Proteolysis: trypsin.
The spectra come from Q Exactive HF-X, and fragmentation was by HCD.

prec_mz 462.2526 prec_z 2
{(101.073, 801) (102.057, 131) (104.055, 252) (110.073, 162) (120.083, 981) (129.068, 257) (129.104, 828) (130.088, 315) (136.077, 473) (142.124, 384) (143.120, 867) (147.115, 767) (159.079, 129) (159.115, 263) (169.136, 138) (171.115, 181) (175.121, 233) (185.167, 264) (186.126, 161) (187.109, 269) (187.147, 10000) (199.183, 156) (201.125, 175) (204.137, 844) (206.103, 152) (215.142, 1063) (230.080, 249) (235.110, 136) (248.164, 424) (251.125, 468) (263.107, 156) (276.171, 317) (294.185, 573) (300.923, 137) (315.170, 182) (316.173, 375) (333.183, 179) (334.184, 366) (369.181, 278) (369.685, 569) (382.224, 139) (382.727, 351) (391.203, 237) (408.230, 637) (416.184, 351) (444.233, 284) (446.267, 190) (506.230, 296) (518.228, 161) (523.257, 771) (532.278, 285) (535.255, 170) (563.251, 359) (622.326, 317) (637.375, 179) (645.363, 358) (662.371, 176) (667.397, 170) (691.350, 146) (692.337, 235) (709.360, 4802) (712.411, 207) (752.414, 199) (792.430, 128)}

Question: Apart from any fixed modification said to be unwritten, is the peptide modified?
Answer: No, nothing to report.

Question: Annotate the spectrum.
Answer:
147.12 → y(1)
294.19 → y(2)
408.23 → y(3)
523.26 → y(4)
622.33 → y(5)
709.36 → y(6)
215.14 → b(2)
129.10 → y(1)-H2O
130.09 → y(1)-NH3
391.20 → y(3)-NH3
506.23 → y(4)-NH3
691.35 → y(6)-H2O
692.34 → y(6)-NH3
187.15 → a(2)
159.12 → internal-SV-CO
187.11 → internal-SV
201.13 → internal-IS
230.08 → internal-DN
416.18 → internal-SVDN
120.08 → F immonium

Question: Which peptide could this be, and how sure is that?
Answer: TISVDNFK (0.99)

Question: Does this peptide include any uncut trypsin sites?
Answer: It has none.

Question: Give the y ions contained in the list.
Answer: y1, y2, y3, y4, y5 and y6.